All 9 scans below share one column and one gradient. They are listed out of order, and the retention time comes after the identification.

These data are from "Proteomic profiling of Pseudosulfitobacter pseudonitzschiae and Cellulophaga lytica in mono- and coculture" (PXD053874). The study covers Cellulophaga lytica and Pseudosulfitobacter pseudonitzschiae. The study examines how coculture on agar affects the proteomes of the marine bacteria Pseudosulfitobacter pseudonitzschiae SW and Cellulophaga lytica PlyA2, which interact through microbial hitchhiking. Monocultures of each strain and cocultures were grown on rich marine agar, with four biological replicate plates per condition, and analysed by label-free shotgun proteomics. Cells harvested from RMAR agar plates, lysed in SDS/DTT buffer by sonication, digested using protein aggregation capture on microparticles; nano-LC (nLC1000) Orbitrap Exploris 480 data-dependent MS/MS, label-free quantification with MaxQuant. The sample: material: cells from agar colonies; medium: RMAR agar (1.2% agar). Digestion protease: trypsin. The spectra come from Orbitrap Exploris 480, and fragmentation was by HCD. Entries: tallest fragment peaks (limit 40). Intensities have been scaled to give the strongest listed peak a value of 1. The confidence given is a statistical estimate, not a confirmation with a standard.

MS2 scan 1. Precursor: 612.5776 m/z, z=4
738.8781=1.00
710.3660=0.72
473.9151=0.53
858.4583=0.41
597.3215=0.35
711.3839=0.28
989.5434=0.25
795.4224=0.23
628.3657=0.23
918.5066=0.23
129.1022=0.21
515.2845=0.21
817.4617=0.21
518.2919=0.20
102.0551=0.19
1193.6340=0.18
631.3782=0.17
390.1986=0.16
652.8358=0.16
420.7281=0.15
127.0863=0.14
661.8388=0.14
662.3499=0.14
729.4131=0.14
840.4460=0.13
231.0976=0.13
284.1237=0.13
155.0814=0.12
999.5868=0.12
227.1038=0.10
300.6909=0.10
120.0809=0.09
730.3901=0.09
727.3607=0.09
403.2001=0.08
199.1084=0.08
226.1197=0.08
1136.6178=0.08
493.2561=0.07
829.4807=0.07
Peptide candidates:
1. GTKDLLTELGPEGFATWLKNEK	99%
Annotation:
| m/z | ion |
|---|---|
| 102.0551 | immonium E |
| 120.0809 | immonium F |
| 127.0863 | internal GP-CO |
| 129.1022 | y1-H2O |
| 155.0814 | internal GP |
| 199.1084 | internal PE-CO |
| 227.1038 | internal PE |
| 231.0976 | internal TE |
| 284.1237 | internal GPE |
| 390.1986 | y3 |
| 420.7281 | b8-H2O^2 |
| 473.9151 | y12^3 |
| 515.2845 | b5 |
| 518.2919 | y4 |
| 597.3215 | y10^2 |
| 628.3657 | b6 |
| 631.3782 | y5 |
| 652.8358 | y11-H2O^2 |
| 661.8388 | y11^2 |
| 710.3660 | y12^2 |
| 729.4131 | b7 |
| 738.8781 | y13^2 |
| 795.4224 | y14^2 |
| 817.4617 | y6 |
| 840.4460 | b8-H2O |
| 858.4583 | b8 |
| 918.5066 | y7 |
| 989.5434 | y8 |
| 1136.6178 | y9 |
| 1193.6340 | y10 |
RT (min): 43.2

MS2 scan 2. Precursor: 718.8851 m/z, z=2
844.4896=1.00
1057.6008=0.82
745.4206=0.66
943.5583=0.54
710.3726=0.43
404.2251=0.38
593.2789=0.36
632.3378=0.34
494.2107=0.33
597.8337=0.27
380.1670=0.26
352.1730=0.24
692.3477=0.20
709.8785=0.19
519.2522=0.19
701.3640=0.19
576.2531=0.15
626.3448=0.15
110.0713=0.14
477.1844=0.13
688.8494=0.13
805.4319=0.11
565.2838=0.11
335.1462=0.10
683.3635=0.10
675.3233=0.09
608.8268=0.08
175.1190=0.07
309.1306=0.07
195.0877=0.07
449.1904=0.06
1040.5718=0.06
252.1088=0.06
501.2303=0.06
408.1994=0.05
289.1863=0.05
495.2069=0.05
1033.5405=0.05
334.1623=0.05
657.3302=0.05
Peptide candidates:
1. ANGHNVVIIDTAGR	99%
Annotation:
| m/z | ion |
|---|---|
| 110.0713 | immonium H |
| 175.1190 | y1 |
| 195.0877 | internal GH |
| 252.1088 | internal HN |
| 309.1306 | internal NGH |
| 352.1730 | a4 |
| 380.1670 | b4 |
| 404.2251 | y4 |
| 408.1994 | internal GHNV |
| 477.1844 | b5-NH3 |
| 494.2107 | b5 |
| 519.2522 | y5 |
| 565.2838 | a6 |
| 576.2531 | b6-NH3 |
| 593.2789 | b6 |
| 597.8337 | y11^2 |
| 626.3448 | y12^2 |
| 632.3378 | y6 |
| 675.3233 | b7-NH3 |
| 683.3635 | y13^2 |
| 692.3477 | b7 |
| 709.8785 | p-H2O^2 |
| 710.3726 | p-NH3^2 |
| 745.4206 | y7 |
| 805.4319 | b8 |
| 844.4896 | y8 |
| 943.5583 | y9 |
| 1033.5405 | b10 |
| 1040.5718 | y10-NH3 |
| 1057.6008 | y10 |
RT (min): 17.9

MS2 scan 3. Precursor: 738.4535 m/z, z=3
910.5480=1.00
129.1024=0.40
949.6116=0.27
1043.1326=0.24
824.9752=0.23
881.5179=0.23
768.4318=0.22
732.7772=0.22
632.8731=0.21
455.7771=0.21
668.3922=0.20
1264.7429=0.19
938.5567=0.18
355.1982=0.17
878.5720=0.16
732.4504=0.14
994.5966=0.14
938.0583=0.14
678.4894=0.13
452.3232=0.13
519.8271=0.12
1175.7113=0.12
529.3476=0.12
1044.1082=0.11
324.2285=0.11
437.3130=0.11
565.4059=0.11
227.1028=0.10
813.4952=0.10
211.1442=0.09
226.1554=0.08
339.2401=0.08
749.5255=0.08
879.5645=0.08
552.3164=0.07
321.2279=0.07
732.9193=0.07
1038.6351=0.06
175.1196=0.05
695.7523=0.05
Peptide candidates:
1. KPLILIAEAPEKPGNIGALLR	99%
Annotation:
| m/z | ion |
|---|---|
| 175.1196 | y1 |
| 211.1442 | internal PL |
| 226.1554 | b2 |
| 227.1028 | internal PE |
| 321.2279 | b3-H2O |
| 324.2285 | internal PLI |
| 339.2401 | b3 |
| 355.1982 | internal PEK |
| 437.3130 | internal PLIL |
| 452.3232 | b4 |
| 455.7771 | y9^2 |
| 519.8271 | y10^2 |
| 529.3476 | y5 |
| 565.4059 | b5 |
| 632.8731 | y12^2 |
| 668.3922 | y13^2 |
| 678.4894 | b6 |
| 695.7523 | y20^3 |
| 732.4504 | p-H2O^3 |
| 732.7772 | p-NH3^3 |
| 732.9193 | y14^2 |
| 749.5255 | b7 |
| 768.4318 | y15^2 |
| 813.4952 | y8 |
| 824.9752 | y16^2 |
| 878.5720 | b8 |
| 881.5179 | y17^2 |
| 910.5480 | y9 |
| 938.0583 | y18^2 |
| 938.5567 | y18^2 isotope |
| 949.6116 | b9 |
| 994.5966 | y19^2 |
| 1038.6351 | y10 |
| 1043.1326 | y20^2 |
| 1175.7113 | b11 |
| 1264.7429 | y12 |
RT (min): 34.0

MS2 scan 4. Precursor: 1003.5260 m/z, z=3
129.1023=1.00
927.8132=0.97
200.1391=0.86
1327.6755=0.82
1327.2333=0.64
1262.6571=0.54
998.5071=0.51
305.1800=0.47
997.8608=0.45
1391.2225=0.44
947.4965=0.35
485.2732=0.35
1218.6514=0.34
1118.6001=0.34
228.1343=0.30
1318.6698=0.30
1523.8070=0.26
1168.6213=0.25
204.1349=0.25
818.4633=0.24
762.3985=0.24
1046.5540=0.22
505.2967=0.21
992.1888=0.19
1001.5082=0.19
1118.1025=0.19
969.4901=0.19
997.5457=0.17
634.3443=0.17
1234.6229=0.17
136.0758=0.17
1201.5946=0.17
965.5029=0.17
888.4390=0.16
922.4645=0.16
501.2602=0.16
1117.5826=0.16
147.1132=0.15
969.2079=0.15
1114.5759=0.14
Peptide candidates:
1. NIKEGMTNLITNGVSFDKEVALETVTGK	98%
Annotation:
| m/z | ion |
|---|---|
| 129.1023 | y1-H2O |
| 147.1132 | y1 |
| 200.1391 | a2 |
| 204.1349 | y2 |
| 228.1343 | b2 |
| 305.1800 | y3 |
| 485.2732 | b4 |
| 501.2602 | b9^2 |
| 505.2967 | y5 |
| 634.3443 | y6 |
| 762.3985 | y14^2 |
| 818.4633 | y8 |
| 888.4390 | b8 |
| 927.8132 | y26^3 |
| 997.8608 | p-NH3^3 |
| 1001.5082 | b9 |
| 1114.5759 | b10 |
| 1118.1025 | y21^2 |
| 1118.6001 | y21^2 isotope |
| 1168.6213 | y22^2 |
| 1262.6571 | y24^2 |
| 1318.6698 | y25-NH3^2 |
| 1391.2225 | y26^2 |
| 1523.8070 | y14 |
RT (min): 41.2

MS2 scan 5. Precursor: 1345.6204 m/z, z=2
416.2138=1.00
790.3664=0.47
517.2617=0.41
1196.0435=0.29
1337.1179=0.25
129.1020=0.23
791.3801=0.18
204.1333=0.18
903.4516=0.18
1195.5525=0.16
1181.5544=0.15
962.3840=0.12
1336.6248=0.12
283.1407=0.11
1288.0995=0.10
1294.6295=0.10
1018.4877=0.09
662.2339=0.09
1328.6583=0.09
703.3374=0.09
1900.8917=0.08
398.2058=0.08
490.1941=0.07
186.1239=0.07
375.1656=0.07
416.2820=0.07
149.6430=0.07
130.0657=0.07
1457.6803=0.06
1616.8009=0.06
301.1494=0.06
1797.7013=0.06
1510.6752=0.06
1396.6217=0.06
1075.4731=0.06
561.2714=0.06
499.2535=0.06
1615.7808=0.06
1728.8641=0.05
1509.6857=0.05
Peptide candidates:
1. DGKPYNDGDLGTYIYDISWTPDGK	99%
Annotation:
| m/z | ion |
|---|---|
| 129.1020 | y1-H2O |
| 186.1239 | y2-H2O |
| 204.1333 | y2 |
| 283.1407 | b3-H2O |
| 301.1494 | b3 |
| 375.1656 | internal PYN |
| 398.2058 | b4 |
| 416.2138 | y4 |
| 490.1941 | internal PYND |
| 499.2535 | y5-H2O |
| 517.2617 | y5 |
| 561.2714 | b5 |
| 703.3374 | y6 |
| 790.3664 | y7 |
| 903.4516 | y8 |
| 962.3840 | b9 |
| 1018.4877 | y9 |
| 1075.4731 | b10 |
| 1181.5544 | y10 |
| 1195.5525 | y21^2 |
| 1288.0995 | y23^2 |
| 1294.6295 | y11 |
| 1336.6248 | p-H2O^2 |
| 1337.1179 | p-NH3^2 |
| 1396.6217 | b13 |
| 1457.6803 | y12 |
| 1509.6857 | b14 |
| 1615.7808 | y14 |
| 1728.8641 | y15 |
| 1900.8917 | b17 |
RT (min): 41.2

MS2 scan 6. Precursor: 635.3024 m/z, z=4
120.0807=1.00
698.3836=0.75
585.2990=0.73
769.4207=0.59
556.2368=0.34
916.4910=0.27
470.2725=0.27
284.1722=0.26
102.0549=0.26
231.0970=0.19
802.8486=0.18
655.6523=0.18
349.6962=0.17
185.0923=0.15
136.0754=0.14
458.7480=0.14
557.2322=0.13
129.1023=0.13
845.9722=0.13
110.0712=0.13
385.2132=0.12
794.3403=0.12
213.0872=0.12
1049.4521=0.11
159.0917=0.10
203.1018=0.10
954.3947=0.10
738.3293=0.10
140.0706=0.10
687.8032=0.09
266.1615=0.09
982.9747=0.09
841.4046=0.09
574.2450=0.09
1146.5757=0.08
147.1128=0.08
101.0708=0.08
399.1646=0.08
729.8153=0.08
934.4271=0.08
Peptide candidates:
1. QTTENPWDKYETEFALDSVHK	99%
Annotation:
| m/z | ion |
|---|---|
| 101.0708 | a1 |
| 102.0549 | immonium E |
| 110.0712 | immonium H |
| 120.0807 | immonium F |
| 129.1023 | y1-H2O |
| 136.0754 | immonium Y |
| 147.1128 | y1 |
| 159.0917 | immonium W |
| 185.0923 | internal TT-H2O |
| 203.1018 | internal TT |
| 213.0872 | b2-NH3 |
| 231.0970 | internal TE |
| 266.1615 | y2-H2O |
| 284.1722 | y2 |
| 349.6962 | y6^2 |
| 385.2132 | y7^2 |
| 399.1646 | internal PWD |
| 458.7480 | y8^2 |
| 470.2725 | y4 |
| 556.2368 | b5-H2O |
| 574.2450 | b5 |
| 585.2990 | y5 |
| 655.6523 | y16^3 |
| 687.8032 | b11-H2O^2 |
| 698.3836 | y6 |
| 738.3293 | b12-H2O^2 |
| 769.4207 | y7 |
| 802.8486 | b13-H2O^2 |
| 841.4046 | y14^2 |
| 916.4910 | y8 |
| 954.3947 | b8-H2O |
| 982.9747 | y16^2 |
| 1146.5757 | y10 |
RT (min): 33.4

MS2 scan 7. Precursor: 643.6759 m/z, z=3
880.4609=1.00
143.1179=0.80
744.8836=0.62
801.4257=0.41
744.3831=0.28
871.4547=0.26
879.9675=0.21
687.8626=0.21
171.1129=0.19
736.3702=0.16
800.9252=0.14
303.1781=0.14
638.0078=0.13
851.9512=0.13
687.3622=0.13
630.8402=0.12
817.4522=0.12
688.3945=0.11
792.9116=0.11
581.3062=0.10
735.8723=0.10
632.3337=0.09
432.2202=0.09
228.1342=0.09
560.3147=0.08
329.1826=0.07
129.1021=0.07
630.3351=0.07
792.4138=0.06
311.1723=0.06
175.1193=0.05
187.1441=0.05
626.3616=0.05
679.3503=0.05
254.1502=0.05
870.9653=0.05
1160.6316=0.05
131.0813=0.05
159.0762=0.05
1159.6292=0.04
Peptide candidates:
1. GIGTLNNTNNIEKKEQR	99%
Annotation:
| m/z | ion |
|---|---|
| 131.0813 | internal GT-CO |
| 143.1179 | a2 |
| 159.0762 | internal GT |
| 171.1129 | b2 |
| 175.1193 | y1 |
| 228.1342 | b3 |
| 303.1781 | y2 |
| 311.1723 | b4-H2O |
| 329.1826 | b4 |
| 432.2202 | y3 |
| 560.3147 | y4 |
| 630.3351 | y10^2 |
| 638.0078 | p-NH3^3 |
| 687.3622 | y11^2 |
| 687.8626 | y11^2 isotope |
| 735.8723 | y12-NH3^2 |
| 736.3702 | y12-NH3^2 isotope |
| 744.3831 | y12^2 |
| 792.4138 | y13-NH3^2 |
| 792.9116 | y13-NH3^2 isotope |
| 800.9252 | y13^2 |
| 817.4522 | y6 |
| 871.4547 | y15-NH3^2 |
| 879.9675 | y15^2 |
RT (min): 13.0

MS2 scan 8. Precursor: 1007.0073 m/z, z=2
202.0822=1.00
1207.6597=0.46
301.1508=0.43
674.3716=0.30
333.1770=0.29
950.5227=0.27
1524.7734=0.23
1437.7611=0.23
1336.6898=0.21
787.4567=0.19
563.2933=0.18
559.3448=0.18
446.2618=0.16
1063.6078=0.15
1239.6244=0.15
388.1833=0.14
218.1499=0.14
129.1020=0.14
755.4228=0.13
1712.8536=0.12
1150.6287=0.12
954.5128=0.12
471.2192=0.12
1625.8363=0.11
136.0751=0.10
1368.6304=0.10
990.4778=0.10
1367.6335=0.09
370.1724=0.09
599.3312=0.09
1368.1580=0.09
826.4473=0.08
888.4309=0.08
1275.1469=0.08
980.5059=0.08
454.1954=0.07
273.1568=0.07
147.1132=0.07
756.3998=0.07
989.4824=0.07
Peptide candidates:
1. SNVSTSTEGSLYIDLIDAK	99%
Annotation:
| m/z | ion |
|---|---|
| 129.1020 | y1-H2O |
| 136.0751 | immonium Y |
| 147.1132 | y1 |
| 202.0822 | b2 |
| 218.1499 | y2 |
| 273.1568 | a3 |
| 301.1508 | b3 |
| 333.1770 | y3 |
| 370.1724 | b4-H2O |
| 388.1833 | b4 |
| 446.2618 | y4 |
| 471.2192 | b5-H2O |
| 559.3448 | y5 |
| 674.3716 | y6 |
| 787.4567 | y7 |
| 950.5227 | y8 |
| 1063.6078 | y9 |
| 1150.6287 | y10 |
| 1207.6597 | y11 |
| 1336.6898 | y12 |
| 1437.7611 | y13 |
| 1524.7734 | y14 |
| 1625.8363 | y15 |
| 1712.8536 | y16 |
RT (min): 39.2

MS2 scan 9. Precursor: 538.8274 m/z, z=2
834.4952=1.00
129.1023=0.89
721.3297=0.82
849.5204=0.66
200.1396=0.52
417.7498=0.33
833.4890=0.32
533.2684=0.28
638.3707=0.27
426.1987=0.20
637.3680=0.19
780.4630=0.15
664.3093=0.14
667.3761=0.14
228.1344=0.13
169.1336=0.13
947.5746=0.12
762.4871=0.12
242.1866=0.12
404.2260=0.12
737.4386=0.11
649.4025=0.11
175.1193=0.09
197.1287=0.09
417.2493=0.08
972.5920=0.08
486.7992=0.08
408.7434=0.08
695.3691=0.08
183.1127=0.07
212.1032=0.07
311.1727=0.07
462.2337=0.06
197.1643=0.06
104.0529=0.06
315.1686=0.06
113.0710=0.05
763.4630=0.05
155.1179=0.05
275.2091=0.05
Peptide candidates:
1. NLSINFLKK	99%
Annotation:
| m/z | ion |
|---|---|
| 129.1023 | y1-H2O |
| 200.1396 | a2 |
| 228.1344 | b2 |
| 275.2091 | y2 |
| 315.1686 | b3 |
| 462.2337 | internal SINF |
| 649.4025 | y5 |
| 762.4871 | y6 |
| 849.5204 | y7 |
Apparently also in the isolation window: IKPNVDLLGMEQTR (3+, m/z 538.63): y1 175.1193, b2 242.1866, y3 404.2260, y4 533.2684, y5 664.3093, b6 667.3761, y6 721.3297, b7 780.4630
RT (min): 28.3